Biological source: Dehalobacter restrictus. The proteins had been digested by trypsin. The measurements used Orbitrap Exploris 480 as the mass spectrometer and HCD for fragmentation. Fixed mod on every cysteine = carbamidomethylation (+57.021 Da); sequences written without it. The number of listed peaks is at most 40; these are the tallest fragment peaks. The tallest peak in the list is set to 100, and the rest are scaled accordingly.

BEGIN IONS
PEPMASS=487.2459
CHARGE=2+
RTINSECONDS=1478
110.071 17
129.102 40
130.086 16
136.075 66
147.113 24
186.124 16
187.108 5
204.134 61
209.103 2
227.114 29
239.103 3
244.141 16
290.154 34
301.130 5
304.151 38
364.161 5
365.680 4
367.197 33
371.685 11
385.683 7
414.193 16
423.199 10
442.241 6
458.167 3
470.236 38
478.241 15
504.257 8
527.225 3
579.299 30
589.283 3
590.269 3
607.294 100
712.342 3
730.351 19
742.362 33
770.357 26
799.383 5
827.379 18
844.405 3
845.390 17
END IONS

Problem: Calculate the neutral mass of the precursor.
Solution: Multiplying (m/z − 1.00728) by 2 gives a neutral mass of 972.477 Da.

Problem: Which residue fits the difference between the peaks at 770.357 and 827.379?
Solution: Peak-to-peak difference 57.022; matches glycine (G), residue mass 57.021.

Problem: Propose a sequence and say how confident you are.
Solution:
1. SRPEHYGK (prob. 0.99)

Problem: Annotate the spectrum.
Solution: {"110.071": "immonium H", "129.102": "y1-H2O", "130.086": "y1-NH3", "136.075": "immonium Y", "147.113": "y1", "186.124": "y2-H2O", "187.108": "y2-NH3", "204.134": "y2", "227.114": "b2-NH3", "244.141": "b2", "301.130": "int HY", "304.151": "b5(2+)", "364.161": "int PEH", "365.680": "y6(2+)", "367.197": "y3", "385.683": "b6(2+)", "414.193": "b7(2+)", "442.241": "a4", "470.236": "b4", "478.241": "precursor-H2O(2+)", "504.257": "y4", "527.225": "int PEHY", "579.299": "a5", "589.283": "b5-H2O", "590.269": "b5-NH3", "607.294": "b5", "712.342": "y6-H2O", "730.351": "y6", "742.362": "a6", "770.357": "b6", "799.383": "a7", "827.379": "b7"}